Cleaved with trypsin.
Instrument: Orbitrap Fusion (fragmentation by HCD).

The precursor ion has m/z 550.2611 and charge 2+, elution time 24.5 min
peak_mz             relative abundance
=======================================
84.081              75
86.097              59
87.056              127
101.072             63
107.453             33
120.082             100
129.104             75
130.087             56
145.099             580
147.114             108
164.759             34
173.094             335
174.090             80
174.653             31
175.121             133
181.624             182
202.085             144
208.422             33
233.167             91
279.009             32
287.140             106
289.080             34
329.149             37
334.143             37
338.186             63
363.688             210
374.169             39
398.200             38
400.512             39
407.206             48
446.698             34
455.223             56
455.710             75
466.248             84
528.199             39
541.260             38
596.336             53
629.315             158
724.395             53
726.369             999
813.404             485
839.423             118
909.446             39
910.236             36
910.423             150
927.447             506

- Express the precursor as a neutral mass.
  It is 1098.508 Da, since (m/z − 1.00728) × 2 gives that value.

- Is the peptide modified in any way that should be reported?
  No reportable modification.

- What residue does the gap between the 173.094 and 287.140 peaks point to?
  Here the gap is 114.046, a match for asparagine (N) with its residue mass of 114.043.

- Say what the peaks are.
  175.12 y1 +R
338.19 y2 +Y
466.25 y3 +Q
629.32 y4 +Y
726.37 y5 +P
363.69 y5^2
813.40 y6 +S
407.21 y6^2
927.45 y7 +N
173.09 b2 +TA
287.14 b3 +N
374.17 b4 +S
398.20 y6-H2O^2
909.45 y7-H2O
910.42 y7-NH3
455.22 y7-H2O^2
455.71 y7-NH3^2
145.10 a2
541.26 precursor-H2O^2
174.09 internal NS-CO
202.09 internal NS
87.06 N immonium
101.07 Q immonium

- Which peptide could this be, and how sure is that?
  TANSPYQYR - secure

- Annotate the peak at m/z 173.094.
  m/z 173.094 corresponds to b2, i.e. the first 2 residues (TA), charge 1+.